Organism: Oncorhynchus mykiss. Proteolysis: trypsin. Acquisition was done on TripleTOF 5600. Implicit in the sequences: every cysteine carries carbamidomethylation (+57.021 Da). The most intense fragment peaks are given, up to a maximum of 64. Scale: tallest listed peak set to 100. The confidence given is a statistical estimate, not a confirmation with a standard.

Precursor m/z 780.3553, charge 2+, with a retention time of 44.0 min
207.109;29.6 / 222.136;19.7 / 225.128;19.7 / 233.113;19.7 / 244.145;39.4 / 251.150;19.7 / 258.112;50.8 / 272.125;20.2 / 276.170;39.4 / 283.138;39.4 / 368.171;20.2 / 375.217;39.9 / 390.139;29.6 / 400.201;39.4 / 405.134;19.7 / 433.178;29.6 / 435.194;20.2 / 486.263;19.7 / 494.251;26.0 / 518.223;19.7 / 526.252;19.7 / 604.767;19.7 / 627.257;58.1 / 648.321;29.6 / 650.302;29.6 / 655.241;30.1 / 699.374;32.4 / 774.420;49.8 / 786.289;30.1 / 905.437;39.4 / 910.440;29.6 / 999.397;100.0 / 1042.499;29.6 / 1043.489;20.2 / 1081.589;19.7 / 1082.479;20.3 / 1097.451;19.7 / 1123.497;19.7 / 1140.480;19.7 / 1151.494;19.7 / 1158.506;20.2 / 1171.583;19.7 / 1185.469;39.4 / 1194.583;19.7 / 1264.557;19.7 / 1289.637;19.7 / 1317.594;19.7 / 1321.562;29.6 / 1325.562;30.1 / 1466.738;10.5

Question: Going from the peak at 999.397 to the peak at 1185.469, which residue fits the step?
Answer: Peak-to-peak difference 186.072; matches tryptophan (W), residue mass 186.079.

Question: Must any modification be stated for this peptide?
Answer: No modification to report.

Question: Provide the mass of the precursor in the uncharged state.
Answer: Evaluating 2 × (m/z − 1.00728) gives 1558.696 Da.

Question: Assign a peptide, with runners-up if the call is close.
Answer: MEQEHMVNWVEK
Chance of being right: 99%

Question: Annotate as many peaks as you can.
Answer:
368.171,int(HMV)
375.217,y3
650.302,y10++
655.241,b5
774.420,y6
786.289,b6
905.437,y7
999.397,b8
1042.499,y8
1185.469,b9